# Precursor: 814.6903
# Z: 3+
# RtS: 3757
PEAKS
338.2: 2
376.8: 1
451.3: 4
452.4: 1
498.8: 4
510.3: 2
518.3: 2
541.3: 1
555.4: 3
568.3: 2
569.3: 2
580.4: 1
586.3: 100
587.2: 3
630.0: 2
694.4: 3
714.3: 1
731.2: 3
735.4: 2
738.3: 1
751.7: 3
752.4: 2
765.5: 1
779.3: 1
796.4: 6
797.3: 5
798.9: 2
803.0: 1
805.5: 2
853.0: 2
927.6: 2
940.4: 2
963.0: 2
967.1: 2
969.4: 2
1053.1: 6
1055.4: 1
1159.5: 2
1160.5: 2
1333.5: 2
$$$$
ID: [+304.2071]-NVPHEDIC[+45.9877]EDSDIDGDYR
Chance of being right: 0.99
Chemical formula: C94[13C]7H153N25[15N]2O39S2
Calculated monoisotopic mass: 2441.0436 Da
Precursor error: +2.2 ppm
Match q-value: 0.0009
Measured neutral mass: 2441.049 Da
Explained peaks:
| m/z | ion |
|---|---|
| 1053.1 | b16^2+ |
| 498.8 | b6^2+ |
| 555.4 | b7^2+ |
| 694.4 | b9^2+ |
| 1333.5 | y11 |
| 967.1 | b14^2+ |
| 338.2 | y2 |
| 735.4 | b4-NH3 |
| 853.0 | b12^2+ |
| 518.3 | b2 |
| 940.4 | y8 |
| 510.3 | y4 |
| 1055.4 | y9 |

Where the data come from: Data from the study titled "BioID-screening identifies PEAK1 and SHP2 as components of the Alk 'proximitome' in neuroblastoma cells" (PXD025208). The sample analysed here came from Homo sapiens. Conditions of this sample: strain: neuroblastoma cell line expressing inducible ALK-BirA*; material: cells; extract: streptavidin pull-down of biotinylated proteins. The digestion used trypsin. Fragmentation: CID; instrument: Orbitrap Fusion Lumos. Expect fragment mass errors of up to 0.5 m/z.